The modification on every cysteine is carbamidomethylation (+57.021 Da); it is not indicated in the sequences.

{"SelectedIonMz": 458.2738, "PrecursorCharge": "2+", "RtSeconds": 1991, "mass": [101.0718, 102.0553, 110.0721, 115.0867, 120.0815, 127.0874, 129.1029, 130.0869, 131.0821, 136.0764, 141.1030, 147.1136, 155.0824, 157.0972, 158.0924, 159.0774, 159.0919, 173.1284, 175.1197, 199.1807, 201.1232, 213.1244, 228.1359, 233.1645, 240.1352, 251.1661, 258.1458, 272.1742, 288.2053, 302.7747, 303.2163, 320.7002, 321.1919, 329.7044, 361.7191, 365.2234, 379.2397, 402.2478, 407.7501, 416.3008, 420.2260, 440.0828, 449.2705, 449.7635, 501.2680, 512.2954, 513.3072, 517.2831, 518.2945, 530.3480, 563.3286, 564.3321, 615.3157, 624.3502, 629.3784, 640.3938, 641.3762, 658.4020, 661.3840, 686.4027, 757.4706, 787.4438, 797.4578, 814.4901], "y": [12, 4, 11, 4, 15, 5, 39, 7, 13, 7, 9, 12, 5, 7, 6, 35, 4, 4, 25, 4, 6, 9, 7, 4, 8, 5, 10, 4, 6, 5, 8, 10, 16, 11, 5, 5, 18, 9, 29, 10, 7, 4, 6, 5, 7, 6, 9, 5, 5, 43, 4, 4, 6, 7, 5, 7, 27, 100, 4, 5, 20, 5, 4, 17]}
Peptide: TGVQNLRK (confidence 0.99)
Monoisotopic mass: 914.5298 Da | Matched intensity: 64% | Bonds covered: 7 of 7 | Measured neutral mass: 914.533 Da | Residues the ladder does not order: none
Labelled peaks: y1 147.11; y2 303.22; y3 416.30; y4 530.35; y5 658.40; y5++ 329.70; y6 757.47; y6++ 379.24; y7 814.49; y7++ 407.75; b2 159.08; b3 258.15; y1-H2O 129.10; y1-NH3 130.09; y5-NH3 641.38; y5-NH3++ 321.19; b3-H2O 240.14; a2 131.08; parent-H2O++ 449.27; parent-NH3++ 449.76; internal GV 157.10; internal VQ 228.14; internal QNLR 512.30; imm. Q 101.07

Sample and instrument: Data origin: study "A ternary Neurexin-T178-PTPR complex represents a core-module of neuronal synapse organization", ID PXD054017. The study covers Mus musculus and Rattus norvegicus. Proteolysis was carried out with trypsin. Fragmentation type: HCD.